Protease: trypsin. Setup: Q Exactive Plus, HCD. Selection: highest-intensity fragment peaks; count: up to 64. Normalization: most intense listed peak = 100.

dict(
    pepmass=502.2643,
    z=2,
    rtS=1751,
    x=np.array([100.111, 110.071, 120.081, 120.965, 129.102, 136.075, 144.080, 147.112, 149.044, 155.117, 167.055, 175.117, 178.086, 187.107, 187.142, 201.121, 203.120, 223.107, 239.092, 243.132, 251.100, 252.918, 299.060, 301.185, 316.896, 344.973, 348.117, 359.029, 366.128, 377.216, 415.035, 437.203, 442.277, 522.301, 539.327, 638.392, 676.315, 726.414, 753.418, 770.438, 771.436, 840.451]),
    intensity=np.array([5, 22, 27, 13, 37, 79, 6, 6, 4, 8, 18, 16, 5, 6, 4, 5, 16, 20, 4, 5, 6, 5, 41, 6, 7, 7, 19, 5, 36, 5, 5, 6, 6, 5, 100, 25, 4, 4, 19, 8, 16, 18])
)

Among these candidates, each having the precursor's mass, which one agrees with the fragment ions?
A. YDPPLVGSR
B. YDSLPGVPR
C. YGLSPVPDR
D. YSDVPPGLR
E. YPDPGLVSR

D (YSDVPPGLR). Matched b and y ions: 2 for A, 4 for B, 2 for C, 9 for D and 2 for E.

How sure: very high
Ions assigned: 136.075 Imm-Y, 175.117 y1, 223.107 a2, 251.100 b2, 348.117 b3-H2O, 366.128 b3, 377.216 y7 2+, 442.277 y4, 522.301 y5-NH3, 539.327 y5, 638.392 y6, 753.418 y7, 840.451 y8